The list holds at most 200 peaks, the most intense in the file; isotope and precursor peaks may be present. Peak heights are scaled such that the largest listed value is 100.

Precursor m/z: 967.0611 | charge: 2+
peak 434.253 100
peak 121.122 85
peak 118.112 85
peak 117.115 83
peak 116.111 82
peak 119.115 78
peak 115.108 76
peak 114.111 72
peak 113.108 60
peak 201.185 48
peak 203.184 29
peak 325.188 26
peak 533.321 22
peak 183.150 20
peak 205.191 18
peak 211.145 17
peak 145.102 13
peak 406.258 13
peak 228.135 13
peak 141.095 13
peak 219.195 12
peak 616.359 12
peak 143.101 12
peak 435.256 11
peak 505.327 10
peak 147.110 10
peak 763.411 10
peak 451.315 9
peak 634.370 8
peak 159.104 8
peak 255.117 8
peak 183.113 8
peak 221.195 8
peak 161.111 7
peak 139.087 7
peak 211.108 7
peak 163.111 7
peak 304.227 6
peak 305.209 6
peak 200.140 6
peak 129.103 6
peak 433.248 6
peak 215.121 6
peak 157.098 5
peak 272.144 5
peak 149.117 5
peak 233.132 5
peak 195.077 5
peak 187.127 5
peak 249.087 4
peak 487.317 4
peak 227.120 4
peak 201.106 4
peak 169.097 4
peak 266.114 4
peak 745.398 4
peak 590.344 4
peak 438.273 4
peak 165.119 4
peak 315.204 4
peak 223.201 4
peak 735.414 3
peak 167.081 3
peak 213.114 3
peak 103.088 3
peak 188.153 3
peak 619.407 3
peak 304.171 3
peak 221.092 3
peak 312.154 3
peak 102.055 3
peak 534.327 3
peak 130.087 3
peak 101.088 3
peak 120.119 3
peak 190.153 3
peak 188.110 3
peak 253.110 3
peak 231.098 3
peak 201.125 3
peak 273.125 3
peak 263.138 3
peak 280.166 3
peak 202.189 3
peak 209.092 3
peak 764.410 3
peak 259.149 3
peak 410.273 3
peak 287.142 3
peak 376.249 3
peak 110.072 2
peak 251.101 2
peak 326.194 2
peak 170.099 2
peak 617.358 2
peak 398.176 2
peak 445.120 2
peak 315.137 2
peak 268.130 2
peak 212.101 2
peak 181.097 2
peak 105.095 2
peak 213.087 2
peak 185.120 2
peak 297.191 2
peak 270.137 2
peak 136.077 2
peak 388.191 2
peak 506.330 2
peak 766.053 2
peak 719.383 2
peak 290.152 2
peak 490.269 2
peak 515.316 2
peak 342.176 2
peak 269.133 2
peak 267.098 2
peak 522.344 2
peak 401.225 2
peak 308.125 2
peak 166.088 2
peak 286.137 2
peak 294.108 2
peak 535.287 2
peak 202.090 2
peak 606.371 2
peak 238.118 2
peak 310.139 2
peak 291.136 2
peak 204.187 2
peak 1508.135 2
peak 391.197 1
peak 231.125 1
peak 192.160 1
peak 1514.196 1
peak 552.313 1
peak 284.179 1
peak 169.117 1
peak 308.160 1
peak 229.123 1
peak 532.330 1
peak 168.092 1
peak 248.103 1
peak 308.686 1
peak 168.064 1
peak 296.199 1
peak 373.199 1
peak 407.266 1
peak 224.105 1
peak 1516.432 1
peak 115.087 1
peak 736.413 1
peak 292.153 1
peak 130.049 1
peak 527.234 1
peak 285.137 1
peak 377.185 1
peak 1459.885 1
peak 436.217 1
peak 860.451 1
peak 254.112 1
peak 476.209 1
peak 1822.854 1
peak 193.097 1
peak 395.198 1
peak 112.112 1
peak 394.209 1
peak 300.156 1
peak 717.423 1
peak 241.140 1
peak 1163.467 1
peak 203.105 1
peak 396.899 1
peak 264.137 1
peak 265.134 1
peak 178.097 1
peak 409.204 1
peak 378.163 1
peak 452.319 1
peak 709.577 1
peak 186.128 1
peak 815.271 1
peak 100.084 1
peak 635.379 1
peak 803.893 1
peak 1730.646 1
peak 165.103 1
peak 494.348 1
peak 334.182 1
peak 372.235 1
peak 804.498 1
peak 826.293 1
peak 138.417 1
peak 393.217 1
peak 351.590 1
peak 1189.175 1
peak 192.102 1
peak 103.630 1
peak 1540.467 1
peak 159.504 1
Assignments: 451.315 (y1), 619.407 (y3), 434.253 (b1), 533.321 (b2), 634.370 (b3), 763.411 (b4), 860.451 (b5), 515.316 (b2-H2O), 616.359 (b3-H2O), 745.398 (b4-H2O), 406.258 (a1), 505.327 (a2), 606.371 (a3), 735.414 (a4), 325.188 (int. PLN), 342.176 (int. NLN), 438.273 (int. PLNL), 552.313 (int. PLNLN), 102.055 (Imm-E), 305.209 (intact tag), 113.108 (tag reporter), 114.111 (tag reporter), 115.108 (tag reporter), 116.111 (tag reporter), 117.115 (tag reporter), 118.112 (tag reporter), 119.115 (tag reporter), 120.119 (tag reporter), 121.122 (tag reporter), 326.194 (int. PLN isotope), 407.266 (a1 isotope), 435.256 (b1 isotope), 452.319 (y1 isotope), 506.330 (a2 isotope), 534.327 (b2 isotope), 617.358 (b3-H2O isotope), 635.379 (b3 isotope), 736.413 (a4 isotope), 764.410 (b4 isotope)
Best hit: [+304.2054]-EVTEPLNLNPAK[+304.2054] - 99%
Modified residues: an iTRAQ 8-plex tag on the N-terminus and an iTRAQ 8-plex tag on K12 | Molecular formula: C72[13C]14H145N21[15N]2O26 | Explained intensity: 61% | Protein: N-acylneuraminate cytidylyltransferase (Cmas, P69060) | Order not fixed by the main ion series: L6-N9, P10-A11

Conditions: This one is from Rattus rattus. The sample: material: INS-1E insulinoma cells; strain: INS-1E. The digesting enzyme was trypsin. How were the spectra acquired? On LTQ Orbitrap Velos, using HCD.